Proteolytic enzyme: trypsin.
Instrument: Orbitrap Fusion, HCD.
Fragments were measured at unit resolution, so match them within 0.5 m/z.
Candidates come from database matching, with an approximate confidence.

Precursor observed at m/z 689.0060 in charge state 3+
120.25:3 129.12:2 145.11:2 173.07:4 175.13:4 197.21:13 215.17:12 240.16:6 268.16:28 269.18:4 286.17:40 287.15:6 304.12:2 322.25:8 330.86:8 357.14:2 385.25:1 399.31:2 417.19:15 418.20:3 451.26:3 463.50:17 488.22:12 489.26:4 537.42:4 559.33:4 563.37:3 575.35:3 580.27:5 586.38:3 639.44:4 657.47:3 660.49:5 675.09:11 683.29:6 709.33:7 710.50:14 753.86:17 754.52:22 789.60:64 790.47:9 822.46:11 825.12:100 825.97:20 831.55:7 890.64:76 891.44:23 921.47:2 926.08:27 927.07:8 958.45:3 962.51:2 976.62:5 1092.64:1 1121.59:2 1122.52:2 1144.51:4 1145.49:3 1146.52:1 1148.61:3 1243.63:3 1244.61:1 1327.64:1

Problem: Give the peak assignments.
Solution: y1 +R = 175.13 | y2 +F = 322.25 | y3 +E = 451.26 | y4 +E = 580.27 | y5 +E = 709.33 | y6 +L = 822.46 | y7 +V = 921.47 | y9 +RA = 1148.61 | y10(2+) +E = 639.44 | y11(2+) +A = 675.09 | y12(2+) +A = 710.50 | y13(2+) +S = 753.86 | y14(2+) +A = 789.60 | y15(2+) +A = 825.12 | y16(2+) +M = 890.64 | y17(2+) +A = 926.08 | y18(2+) +T = 976.62 | b2 +[+42.0106]-AT = 215.17 | b3 +A = 286.17 | b4 +M = 417.19 | b5 +A = 488.22 | b6 +A = 559.33 | b11(2+) = 537.42 | b12 +A = 1144.51 | b13 +V = 1243.63 | y4-NH3 = 563.37 | b2-H2O = 197.21 | b3-H2O = 268.16 | F immonium = 120.25 | b4 13C = 418.20 | b5 13C = 489.26 | b12 13C = 1145.49 | b13 13C = 1244.61

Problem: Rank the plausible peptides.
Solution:
  [+42.0106]-ATAMAASAAERAVLEEEFR (0.99)

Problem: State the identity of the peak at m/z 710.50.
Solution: Assignment for m/z 710.50: y12(2+), i.e. the last 12 residues (AAERAVLEEEFR), charge 2+.

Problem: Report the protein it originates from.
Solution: Protein rogdi homolog (Rogdi, Q3TDK6), residues 2 to 20.

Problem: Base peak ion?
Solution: The peak at m/z 825.12 belongs to y15(2+), i.e. the last 15 residues (AASAAERAVLEEEFR), charge 2+.